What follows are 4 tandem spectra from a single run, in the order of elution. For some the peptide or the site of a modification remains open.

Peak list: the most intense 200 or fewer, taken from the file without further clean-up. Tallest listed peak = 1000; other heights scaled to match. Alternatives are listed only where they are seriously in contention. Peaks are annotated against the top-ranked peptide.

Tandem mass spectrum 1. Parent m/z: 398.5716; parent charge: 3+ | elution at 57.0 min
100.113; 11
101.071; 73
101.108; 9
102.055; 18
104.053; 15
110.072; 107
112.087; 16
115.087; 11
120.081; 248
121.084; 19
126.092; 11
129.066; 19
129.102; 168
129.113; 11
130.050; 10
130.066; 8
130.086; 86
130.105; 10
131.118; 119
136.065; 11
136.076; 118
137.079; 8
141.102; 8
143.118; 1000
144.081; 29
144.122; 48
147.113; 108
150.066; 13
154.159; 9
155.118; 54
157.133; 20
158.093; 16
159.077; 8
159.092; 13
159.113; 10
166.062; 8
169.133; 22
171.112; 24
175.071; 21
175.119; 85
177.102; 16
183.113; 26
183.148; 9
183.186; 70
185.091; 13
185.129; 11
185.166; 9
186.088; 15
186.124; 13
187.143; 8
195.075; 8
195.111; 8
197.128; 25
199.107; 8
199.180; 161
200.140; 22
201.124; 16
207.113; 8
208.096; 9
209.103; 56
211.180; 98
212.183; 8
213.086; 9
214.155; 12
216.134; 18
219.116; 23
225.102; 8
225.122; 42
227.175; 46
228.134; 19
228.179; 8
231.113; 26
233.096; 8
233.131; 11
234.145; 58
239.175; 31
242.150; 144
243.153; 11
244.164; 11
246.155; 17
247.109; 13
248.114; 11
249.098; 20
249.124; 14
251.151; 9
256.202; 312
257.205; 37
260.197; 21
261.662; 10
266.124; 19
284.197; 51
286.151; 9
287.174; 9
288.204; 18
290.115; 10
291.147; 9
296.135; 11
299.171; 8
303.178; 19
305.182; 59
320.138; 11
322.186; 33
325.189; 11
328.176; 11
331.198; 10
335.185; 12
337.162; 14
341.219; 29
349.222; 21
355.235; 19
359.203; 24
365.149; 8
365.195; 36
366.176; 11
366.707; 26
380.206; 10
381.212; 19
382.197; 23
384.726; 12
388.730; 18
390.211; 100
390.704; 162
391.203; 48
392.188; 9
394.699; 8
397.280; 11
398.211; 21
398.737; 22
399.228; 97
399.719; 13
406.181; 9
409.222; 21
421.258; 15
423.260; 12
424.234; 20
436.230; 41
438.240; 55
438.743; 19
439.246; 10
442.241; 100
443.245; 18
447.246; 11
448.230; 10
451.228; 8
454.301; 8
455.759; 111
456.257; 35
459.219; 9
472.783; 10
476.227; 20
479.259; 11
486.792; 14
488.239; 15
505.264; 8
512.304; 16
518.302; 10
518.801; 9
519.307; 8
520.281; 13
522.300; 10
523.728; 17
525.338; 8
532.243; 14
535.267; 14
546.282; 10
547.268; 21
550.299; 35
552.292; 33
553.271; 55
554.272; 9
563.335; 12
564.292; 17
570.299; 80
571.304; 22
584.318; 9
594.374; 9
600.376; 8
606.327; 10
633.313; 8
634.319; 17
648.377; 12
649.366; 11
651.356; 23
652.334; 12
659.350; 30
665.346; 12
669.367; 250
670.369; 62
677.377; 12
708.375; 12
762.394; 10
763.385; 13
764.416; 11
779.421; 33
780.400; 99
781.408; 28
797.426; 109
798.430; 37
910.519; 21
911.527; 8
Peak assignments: no assignments
Top candidate: unknown

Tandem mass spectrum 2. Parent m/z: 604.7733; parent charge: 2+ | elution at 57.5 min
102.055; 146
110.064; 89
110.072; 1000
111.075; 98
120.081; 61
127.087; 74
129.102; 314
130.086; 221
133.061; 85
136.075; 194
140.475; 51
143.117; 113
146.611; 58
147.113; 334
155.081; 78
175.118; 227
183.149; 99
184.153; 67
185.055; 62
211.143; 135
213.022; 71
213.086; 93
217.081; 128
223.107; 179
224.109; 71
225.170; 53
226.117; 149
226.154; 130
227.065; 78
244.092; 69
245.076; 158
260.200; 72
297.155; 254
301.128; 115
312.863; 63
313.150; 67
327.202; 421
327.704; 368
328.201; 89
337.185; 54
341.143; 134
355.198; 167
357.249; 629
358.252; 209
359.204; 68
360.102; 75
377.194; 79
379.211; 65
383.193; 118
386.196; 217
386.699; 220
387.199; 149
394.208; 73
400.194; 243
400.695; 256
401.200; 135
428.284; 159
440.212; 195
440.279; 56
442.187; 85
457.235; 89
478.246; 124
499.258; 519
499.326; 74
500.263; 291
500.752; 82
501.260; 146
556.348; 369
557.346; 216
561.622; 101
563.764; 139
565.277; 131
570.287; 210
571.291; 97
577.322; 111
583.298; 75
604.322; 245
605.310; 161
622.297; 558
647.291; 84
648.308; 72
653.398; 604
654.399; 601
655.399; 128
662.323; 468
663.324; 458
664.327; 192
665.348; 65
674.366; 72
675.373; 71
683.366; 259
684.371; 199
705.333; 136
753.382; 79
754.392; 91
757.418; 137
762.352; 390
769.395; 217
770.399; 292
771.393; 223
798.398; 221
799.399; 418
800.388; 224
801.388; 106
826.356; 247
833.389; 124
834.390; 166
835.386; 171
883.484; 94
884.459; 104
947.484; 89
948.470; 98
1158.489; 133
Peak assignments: {"175.118": "y1 +R", "377.194": "y3 +MA", "478.246": "y4 +T", "565.277": "y5 +S", "622.297": "y6 +G", "826.356": "y8 +GM[Oxidation]", "213.086": "b2 +[Gln->pyro-Glu]-QT", "383.193": "b4 +GL", "440.212": "b5 +G", "705.333": "y7-CH4SO", "762.352": "y8-CH4SO", "355.198": "a4"}
Top candidate: [Gln->pyro-Glu]-QTGLGM[Oxidation]GSTMAR
ID confidence: probable
Mods: cyclisation to pyroglutamate on the N-terminus and oxidation on M6
Bonds covered: 8 of 11
Source protein: Solute carrier family 22 member 6 (Slc22a6, Q8VC69)
Order not fixed by the main ion series: Q1-T2, G3-L4, M10-A11

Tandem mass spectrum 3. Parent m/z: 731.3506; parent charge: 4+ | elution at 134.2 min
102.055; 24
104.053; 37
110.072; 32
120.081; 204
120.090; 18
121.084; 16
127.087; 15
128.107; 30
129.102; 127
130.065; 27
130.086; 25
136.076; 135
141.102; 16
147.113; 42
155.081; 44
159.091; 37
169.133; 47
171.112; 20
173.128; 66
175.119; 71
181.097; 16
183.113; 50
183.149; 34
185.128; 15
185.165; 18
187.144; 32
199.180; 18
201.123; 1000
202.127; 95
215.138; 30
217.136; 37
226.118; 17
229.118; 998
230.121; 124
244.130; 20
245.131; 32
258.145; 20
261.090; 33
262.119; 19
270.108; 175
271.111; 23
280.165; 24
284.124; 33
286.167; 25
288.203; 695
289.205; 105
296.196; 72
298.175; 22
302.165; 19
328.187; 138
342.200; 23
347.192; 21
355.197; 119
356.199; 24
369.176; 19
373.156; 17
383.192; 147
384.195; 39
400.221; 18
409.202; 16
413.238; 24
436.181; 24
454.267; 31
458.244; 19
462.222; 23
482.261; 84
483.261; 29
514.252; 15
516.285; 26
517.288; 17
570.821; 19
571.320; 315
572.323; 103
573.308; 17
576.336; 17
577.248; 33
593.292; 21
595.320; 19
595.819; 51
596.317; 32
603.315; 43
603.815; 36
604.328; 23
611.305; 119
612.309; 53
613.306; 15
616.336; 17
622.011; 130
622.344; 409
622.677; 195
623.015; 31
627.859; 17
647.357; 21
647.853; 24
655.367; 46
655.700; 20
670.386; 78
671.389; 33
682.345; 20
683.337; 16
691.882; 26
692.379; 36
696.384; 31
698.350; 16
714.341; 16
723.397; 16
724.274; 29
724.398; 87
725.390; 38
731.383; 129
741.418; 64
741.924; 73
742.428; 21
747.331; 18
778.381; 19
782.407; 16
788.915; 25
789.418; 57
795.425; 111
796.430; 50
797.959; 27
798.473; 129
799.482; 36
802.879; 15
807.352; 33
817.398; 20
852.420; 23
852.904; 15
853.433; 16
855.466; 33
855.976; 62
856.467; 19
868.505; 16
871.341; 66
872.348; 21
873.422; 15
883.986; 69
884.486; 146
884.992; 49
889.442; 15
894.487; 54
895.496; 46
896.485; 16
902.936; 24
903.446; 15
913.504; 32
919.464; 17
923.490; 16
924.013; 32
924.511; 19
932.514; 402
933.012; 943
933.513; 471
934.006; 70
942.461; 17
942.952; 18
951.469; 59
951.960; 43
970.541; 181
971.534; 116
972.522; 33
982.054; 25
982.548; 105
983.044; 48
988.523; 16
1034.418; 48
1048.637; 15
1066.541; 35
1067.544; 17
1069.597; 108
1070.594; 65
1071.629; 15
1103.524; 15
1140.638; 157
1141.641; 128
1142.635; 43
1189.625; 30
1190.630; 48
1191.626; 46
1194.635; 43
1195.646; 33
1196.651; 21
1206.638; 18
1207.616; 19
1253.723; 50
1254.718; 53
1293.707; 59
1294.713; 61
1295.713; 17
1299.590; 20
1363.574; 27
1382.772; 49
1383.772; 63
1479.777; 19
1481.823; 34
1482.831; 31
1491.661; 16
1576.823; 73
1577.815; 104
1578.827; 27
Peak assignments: {"147.113": "y1 +K", "347.192": "y3 +AE", "462.222": "y4 +D", "577.248": "y5 +D", "724.274": "y6 +M[Oxidation]", "871.341": "y7 +F", "436.181": "y7 2+", "1034.418": "y8 +Y", "1363.574": "y11 +DTL", "1491.661": "y12 +K", "802.879": "y13 2+ +I", "852.420": "y14 2+ +V", "902.936": "y15 2+ +T", "951.469": "y16 2+ +P", "201.123": "b2 +VT", "129.102": "y1-H2O", "130.086": "y1-NH3", "258.145": "y2-H2O", "807.352": "y7-CH4SO", "919.464": "y16-CH4SO 2+", "942.461": "y16-H2O 2+", "183.113": "b2-H2O", "296.196": "b3-H2O", "173.128": "a2", "102.055": "E immonium", "104.053": "M immonium", "120.081": "F immonium", "136.076": "Y immonium", "121.084": "F immonium iso1", "202.127": "b2 iso1", "872.348": "y7 iso1"}
Top candidate: VTLMEEGFNPTVIKDTLYFM[Oxidation]DDAEK
ID confidence: probable
Mods: oxidation on M20
Bonds covered: 14 of 24
Source protein: Long-chain fatty acid transport protein 2 (Slc27a2, O35488)
Order not fixed by the main ion series: V1-T2, L3-N9, D15-L17, A23-E24
Apparently also in the isolation window: DIVPGDIVEIAVGDKVPADIR (3+), giving y1 175.119, b2 229.118, y2 288.203, b3 328.187, b5 482.261, y5 571.320, y6 670.386, y9 970.541, y10 1069.597, y11 1140.638, y12 1253.723, y13 1382.772

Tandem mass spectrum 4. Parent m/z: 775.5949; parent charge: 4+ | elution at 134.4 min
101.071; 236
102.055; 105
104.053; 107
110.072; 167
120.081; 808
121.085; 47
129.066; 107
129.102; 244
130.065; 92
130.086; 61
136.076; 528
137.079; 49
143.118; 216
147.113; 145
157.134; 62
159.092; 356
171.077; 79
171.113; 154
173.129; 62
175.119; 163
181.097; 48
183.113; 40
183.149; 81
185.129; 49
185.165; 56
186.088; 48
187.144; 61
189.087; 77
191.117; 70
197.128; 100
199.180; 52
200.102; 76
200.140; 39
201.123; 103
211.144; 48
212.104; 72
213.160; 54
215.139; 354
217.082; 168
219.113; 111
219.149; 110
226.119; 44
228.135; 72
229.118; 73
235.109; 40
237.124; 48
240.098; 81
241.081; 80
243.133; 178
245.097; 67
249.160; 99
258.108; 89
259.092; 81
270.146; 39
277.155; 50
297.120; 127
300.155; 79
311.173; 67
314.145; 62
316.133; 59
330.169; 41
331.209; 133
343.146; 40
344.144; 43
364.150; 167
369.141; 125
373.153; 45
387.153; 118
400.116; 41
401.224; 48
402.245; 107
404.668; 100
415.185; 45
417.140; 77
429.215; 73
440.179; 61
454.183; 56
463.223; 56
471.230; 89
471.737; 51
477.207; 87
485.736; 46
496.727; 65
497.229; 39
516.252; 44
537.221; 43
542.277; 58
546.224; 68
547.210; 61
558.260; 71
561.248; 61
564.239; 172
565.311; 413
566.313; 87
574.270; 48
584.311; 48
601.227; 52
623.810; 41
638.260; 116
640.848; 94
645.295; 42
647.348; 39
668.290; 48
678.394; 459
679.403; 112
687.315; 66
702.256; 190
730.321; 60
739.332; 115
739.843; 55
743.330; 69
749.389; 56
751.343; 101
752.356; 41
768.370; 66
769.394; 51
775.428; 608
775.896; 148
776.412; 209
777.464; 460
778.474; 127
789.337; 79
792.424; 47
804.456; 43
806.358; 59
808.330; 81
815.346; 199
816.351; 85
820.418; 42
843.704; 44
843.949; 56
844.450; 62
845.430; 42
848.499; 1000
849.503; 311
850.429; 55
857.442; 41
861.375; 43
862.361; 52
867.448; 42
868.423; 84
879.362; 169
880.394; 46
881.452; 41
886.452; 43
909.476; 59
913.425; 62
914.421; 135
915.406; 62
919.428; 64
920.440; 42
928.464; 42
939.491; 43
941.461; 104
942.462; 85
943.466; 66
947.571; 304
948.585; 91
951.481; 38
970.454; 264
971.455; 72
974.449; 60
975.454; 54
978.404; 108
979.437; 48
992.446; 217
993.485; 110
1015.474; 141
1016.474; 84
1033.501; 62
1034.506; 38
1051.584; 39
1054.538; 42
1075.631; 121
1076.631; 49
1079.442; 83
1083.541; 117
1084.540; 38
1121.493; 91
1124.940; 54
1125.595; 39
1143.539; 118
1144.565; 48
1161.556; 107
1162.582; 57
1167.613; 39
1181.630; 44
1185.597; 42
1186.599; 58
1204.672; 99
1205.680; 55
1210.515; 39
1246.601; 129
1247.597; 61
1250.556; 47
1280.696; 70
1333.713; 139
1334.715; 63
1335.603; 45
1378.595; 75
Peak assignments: {"147.113": "y1 +K", "454.183": "y3 +C[Carbamidomethyl]M[Oxidation]", "702.256": "y5 +TM[Oxidation]", "815.346": "y6 +L", "978.404": "y7 +Y", "1079.442": "y8 +T", "1210.515": "y9 +M", "743.330": "y24 4+", "243.133": "b2 +EI", "1033.501": "b9", "1161.556": "b10 +Q", "789.337": "b13 2+ +WDD", "129.102": "y1-H2O", "130.086": "y1-NH3", "638.260": "y5-CH4SO", "751.343": "y6-CH4SO", "868.423": "b8-H2O", "1015.474": "b9-H2O", "1143.539": "b10-H2O", "102.055": "a1", "215.139": "a2", "300.155": "DLA internal", "344.144": "DDL internal", "415.185": "DDLA internal", "417.140": "WDD internal", "101.071": "Q immonium", "104.053": "M immonium", "120.081": "F immonium", "136.076": "Y immonium", "159.092": "W immonium", "121.085": "F immonium iso1", "137.079": "Y immonium iso1", "816.351": "y6 iso1", "1016.474": "b9-H2O iso1", "1034.506": "b9 iso1"}
Top candidate: EILGDRDSFQWDDLAQMTYLTM[Oxidation]C[Carbamidomethyl]M[Oxidation]K
ID confidence: probable
Mods: oxidation on M22, carbamidomethylation on C23 and oxidation on M24
Bonds covered: 12 of 24
Source protein: Cytochrome P450 4B1 (Cyp4b1, Q64462)
Order not fixed by the main ion series: L3-F9, W11-D13, L14-Q16, T21-M22, C23-M24

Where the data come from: The sample was taken from Mus musculus. The sample: genotype: wild type; material: kidney; extract: integral membrane fraction (carbonate-extracted); time: adult. Digest: trypsin.